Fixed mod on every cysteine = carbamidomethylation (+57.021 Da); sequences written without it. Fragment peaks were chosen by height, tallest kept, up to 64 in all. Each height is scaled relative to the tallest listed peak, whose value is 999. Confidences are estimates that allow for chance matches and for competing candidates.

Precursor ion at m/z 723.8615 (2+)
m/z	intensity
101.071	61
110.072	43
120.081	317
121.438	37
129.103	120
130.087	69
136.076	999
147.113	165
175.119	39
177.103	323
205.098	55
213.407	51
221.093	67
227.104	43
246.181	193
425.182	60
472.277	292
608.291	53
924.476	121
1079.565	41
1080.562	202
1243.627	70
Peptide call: GFYGVQWHPEVK
Probability: 0.99
Modifications: none
Calculated monoisotopic mass: 1445.7092 Da
Intensity explained: 83%
Cleavages seen: 6 of 11
Protein match: Glutamine-hydrolyzing GMP synthase (guaA, A0ACD4B9A3)
Measured neutral mass: 1445.708 Da
Interpreted peaks:
| m/z | ion |
|---|---|
| 101.071 | Imm-Q |
| 110.072 | Imm-H |
| 120.081 | Imm-F |
| 129.103 | y1-H2O |
| 130.087 | y1-NH3 |
| 136.076 | Imm-Y |
| 147.113 | y1 |
| 177.103 | a2 |
| 205.098 | b2 |
| 221.093 | internal YG |
| 227.104 | internal PE |
| 246.181 | y2 |
| 425.182 | b4 |
| 472.277 | y4 |
| 1079.565 | y9 |

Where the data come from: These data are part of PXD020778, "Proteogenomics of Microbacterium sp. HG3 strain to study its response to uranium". The specimen is from Microbacterium sp. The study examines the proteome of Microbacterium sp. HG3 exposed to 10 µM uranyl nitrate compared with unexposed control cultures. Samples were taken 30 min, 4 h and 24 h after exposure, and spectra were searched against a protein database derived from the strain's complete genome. Recorded for this sample: strain: HG3. Digestion of the proteins employed trypsin. Spectra were acquired on Q Exactive HF.